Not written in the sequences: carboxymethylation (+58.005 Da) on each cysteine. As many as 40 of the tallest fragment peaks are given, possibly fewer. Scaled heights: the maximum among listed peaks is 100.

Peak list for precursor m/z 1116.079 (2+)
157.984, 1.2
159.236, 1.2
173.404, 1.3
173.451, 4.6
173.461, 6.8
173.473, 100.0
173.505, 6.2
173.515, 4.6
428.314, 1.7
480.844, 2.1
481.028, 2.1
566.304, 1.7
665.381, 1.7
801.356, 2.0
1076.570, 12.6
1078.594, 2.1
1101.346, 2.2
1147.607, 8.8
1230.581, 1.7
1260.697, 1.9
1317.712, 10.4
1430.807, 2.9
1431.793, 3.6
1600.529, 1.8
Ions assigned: 566.304 y4, 665.381 y5, 1076.570 y8, 1147.607 y9, 1260.697 y10, 1317.712 y11, 1430.807 y12, 801.356 b8
Top hit: IVEGSDAEIGLAPWQVMIFR (prob. 0.90)
PTMs: none | Calculated monoisotopic mass: 2230.1456 Da | Order taken from the database: I1-E8, P13-Q15, M17-R20

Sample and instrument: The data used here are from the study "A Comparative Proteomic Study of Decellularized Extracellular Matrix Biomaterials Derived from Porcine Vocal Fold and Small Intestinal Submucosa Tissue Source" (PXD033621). The sample comes from Sus scrofa. Experimental condition: material: vocal fold; treatment: native (not decellularized). Peptides were generated by digestion with trypsin. Instrument = Orbitrap Fusion.